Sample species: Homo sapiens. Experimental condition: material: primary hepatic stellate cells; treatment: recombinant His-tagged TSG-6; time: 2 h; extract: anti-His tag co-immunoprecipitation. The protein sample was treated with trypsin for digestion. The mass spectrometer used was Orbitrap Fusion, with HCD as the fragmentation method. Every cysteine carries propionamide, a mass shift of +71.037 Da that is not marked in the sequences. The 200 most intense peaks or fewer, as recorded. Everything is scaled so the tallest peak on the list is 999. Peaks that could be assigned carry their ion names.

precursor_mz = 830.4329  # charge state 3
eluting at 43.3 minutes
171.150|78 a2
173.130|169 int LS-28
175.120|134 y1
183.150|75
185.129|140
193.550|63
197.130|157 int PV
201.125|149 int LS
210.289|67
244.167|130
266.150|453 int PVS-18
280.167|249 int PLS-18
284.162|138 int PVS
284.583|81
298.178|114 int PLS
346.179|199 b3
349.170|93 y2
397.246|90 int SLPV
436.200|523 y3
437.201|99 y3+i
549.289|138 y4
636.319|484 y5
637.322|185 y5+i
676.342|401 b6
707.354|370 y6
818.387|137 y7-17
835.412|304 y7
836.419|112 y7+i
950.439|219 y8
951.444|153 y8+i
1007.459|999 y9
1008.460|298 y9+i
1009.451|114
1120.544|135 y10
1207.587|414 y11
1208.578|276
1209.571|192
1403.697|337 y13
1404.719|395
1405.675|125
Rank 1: VVM(ox)TQTPLSLPVSLGDQASISCR
Confidence: 0.99
Elemental formula: C105H181N29O36S2 | Calculated mass: 2488.2665 Da | Precursor error: +4.1 ppm | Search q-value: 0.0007 | Cleavage: one end was not made by the enzyme | Residues the ladder does not order: V1-M3, T4-T6, P7-L10, P11-V12